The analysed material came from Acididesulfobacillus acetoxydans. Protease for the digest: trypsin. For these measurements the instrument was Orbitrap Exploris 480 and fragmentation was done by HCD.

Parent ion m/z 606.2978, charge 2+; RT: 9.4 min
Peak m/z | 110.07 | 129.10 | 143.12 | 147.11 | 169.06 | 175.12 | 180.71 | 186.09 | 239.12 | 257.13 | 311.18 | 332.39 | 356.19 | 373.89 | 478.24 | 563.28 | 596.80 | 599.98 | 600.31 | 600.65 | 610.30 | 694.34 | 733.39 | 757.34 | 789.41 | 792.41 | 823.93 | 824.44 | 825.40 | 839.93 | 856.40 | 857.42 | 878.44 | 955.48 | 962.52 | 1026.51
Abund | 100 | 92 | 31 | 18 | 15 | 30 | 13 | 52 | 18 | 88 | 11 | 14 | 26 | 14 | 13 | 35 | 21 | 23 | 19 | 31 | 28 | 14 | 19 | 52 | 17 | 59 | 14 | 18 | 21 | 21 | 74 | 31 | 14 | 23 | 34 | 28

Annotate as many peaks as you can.
  175.12 y1
  610.30 y5
  757.34 y6
  856.40 y7
  955.48 y8
  478.24 y8++
  1026.51 y9
  186.09 b2
  257.13 b3
  356.19 b4
  792.41 y7-CH4SO
  962.52 y9-CH4SO
  169.06 b2-NH3
  239.12 b3-H2O

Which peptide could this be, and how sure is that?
{"GQAVVM[Oxidation]NTYGR": "99%"}

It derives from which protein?
Acetylornithine aminotransferase (argD, A0A8S0W224), residues 14 to 24.

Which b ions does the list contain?
b2, b3 and b4.